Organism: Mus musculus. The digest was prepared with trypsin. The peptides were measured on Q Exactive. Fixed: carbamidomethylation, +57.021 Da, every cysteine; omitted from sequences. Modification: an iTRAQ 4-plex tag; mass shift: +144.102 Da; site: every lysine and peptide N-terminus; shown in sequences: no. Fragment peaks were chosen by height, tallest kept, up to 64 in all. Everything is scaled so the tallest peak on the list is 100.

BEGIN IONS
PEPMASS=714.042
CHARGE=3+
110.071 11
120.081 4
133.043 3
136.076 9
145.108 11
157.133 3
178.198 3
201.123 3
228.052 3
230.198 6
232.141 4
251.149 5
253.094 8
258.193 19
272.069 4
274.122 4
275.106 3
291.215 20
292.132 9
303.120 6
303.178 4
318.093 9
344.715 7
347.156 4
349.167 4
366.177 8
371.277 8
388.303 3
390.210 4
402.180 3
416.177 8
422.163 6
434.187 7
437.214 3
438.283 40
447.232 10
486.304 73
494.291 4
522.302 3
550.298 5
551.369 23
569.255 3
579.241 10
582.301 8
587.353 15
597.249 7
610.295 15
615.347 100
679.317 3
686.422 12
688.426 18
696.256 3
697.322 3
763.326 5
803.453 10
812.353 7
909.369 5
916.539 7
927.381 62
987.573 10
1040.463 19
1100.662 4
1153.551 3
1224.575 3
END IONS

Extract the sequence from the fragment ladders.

The precursor m/z of 714.042 at charge 3+ translates to a neutral mass of 2139.104 Da.

Series: y; read from: C-terminus; start: water plus a proton (19.018):
y1 291.215: +272.197 = K(+144.10)
y2 438.283: +147.068 = F
y3 551.369: +113.086 = L/I
y4 688.426: +137.057 = H
y5 803.453: +115.027 = D
y6 916.539: +113.086 = L/I
y7 987.573: +71.034 = A
y8 1100.662: +113.089 = L/I
From the last y ion to the intact peptide (MH+): 1039.45 = a gap that this step does not resolve

b ions, from the N-terminus, starting at a proton (1.007):
b1 232.141: +231.134 = S with the terminal +144.10
b2 303.178: +71.037 = A
b3 390.210: +87.032 = S
b4 447.232: +57.022 = G
b5 610.295: +163.063 = Y
b6 697.322: +87.027 = S
b7 812.353: +115.031 = D
b8 927.381: +115.028 = D
b9 1040.463: +113.082 = L/I
b10 1153.551: +113.088 = L/I
b11 1224.575: +71.024 = A

The matched peptide reads SASGYSDDILAIDHLFK and has a calculated mass of 2139.109 Da. Note that the steps do not separate L from I.

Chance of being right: 0.99
Annotation: [(110.071, "Imm-H"), (120.081, "Imm-F"), (136.076, "Imm-Y"), (145.108, "tag ion"), (232.141, "b1"), (251.149, "int(HL)"), (253.094, "int(DH)"), (291.215, "y1"), (303.178, "b2"), (318.093, "int(SDD)"), (344.715, "y4^2"), (366.177, "int(IDH)"), (390.210, "b3"), (437.214, "int(AIDH)"), (438.283, "y2"), (447.232, "b4"), (494.291, "y7^2"), (551.369, "y3"), (582.301, "a5"), (610.295, "b5"), (679.317, "b6-H2O"), (688.426, "y4"), (697.322, "b6"), (803.453, "y5"), (812.353, "b7"), (909.369, "b8-H2O"), (916.539, "y6"), (927.381, "b8"), (987.573, "y7"), (1040.463, "b9"), (1100.662, "y8"), (1153.551, "b10"), (1224.575, "b11")]